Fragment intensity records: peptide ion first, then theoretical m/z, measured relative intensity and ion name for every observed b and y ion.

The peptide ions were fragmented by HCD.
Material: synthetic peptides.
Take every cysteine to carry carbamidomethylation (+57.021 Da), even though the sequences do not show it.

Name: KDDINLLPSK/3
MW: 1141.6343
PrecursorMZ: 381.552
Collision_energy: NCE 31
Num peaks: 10
147.113 38 y1
166.102 8 y3^2+
234.145 52 y2
244.129 13 b2
331.198 100 y3
359.156 13 b3
444.282 11 y4
472.240 23 b4
586.283 22 b5
699.367 20 b6

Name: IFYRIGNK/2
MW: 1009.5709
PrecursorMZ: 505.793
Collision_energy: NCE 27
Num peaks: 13
147.113 13 y1
261.156 31 y2
318.177 7 y3
375.719 9 b6^2+
424.223 1 b3
431.261 6 y4
449.251 44 y7^2+
580.324 9 b4
587.362 9 y5
693.408 6 b5
750.426 100 y6
864.473 21 b7
897.494 49 y7

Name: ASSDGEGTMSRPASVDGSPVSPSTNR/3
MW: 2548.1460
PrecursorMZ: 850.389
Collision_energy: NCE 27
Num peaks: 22
159.076 12 b2
175.119 8 y1
361.135 8 b4
429.227 54 y8^2+
547.199 8 b6
574.294 29 y5
661.326 38 y6
760.395 12 y7
813.913 8 y16^2+
846.860 8 b18^2+
857.448 100 y8
922.950 33 y18^2+
973.473 25 y19^2+
1001.501 25 y10
1001.984 96 y20^2+
1066.505 21 y21^2+
1079.442 12 b11
1095.016 42 y22^2+
1116.528 17 y11
1152.530 21 y23^2+
1196.046 21 y24^2+
1692.713 12 b18